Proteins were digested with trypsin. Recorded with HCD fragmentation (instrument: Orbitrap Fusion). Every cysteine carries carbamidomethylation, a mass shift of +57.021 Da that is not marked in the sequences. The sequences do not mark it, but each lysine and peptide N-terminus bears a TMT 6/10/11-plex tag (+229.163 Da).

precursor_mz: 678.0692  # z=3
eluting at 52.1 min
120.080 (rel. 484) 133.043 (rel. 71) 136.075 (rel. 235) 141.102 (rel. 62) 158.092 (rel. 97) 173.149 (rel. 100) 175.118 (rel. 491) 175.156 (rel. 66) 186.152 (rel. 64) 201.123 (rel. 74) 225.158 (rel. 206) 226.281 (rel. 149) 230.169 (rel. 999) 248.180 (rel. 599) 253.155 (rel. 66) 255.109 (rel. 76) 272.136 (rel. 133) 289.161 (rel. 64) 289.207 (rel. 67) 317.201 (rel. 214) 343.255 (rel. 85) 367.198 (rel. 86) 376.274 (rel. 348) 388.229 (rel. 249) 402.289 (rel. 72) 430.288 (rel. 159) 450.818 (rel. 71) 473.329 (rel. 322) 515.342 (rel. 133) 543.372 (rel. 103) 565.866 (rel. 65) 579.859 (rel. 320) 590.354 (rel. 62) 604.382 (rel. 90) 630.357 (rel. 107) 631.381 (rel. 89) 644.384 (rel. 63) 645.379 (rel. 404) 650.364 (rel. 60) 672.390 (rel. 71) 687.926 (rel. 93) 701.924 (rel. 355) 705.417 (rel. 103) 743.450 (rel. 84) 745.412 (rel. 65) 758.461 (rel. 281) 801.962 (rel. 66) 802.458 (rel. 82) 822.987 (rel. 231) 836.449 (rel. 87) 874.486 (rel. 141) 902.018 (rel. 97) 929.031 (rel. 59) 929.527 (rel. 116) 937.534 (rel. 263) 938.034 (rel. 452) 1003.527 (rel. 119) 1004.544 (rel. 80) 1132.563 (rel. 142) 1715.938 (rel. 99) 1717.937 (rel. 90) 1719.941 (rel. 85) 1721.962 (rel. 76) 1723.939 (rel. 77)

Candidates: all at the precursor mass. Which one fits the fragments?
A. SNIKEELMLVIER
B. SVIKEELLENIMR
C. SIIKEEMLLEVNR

C, sequence SIIKEEMLLEVNR. Match counts for b and y ions: 3 for A, 3 for B and 21 for C.

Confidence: 99%
Ion assignments:
ion	m/z
y1 +R	175.118
y2 +N	289.161
y3 +V	388.229
y5 +LE	630.357
y6 +L	743.450
y7 +M	874.486
y8 +E	1003.527
y9 +E	1132.563
y10(2+) +K	745.412
y11(2+) +I	801.962
b1 +S	317.201
b2 +I	430.288
b3 +I	543.372
b4(2+) +K	450.818
b5(2+) +E	515.342
b6(2+) +E	579.859
b7(2+) +M	645.379
b8(2+) +L	701.924
b9(2+) +L	758.461
b10(2+) +E	822.987
b12(2+) +VN	929.527
y1-NH3	158.092
y2-NH3	272.136
a1	289.207
a2	402.289
precursor-NH3(3+)	672.390
intact tag	230.169
y11(2+) isotope	802.458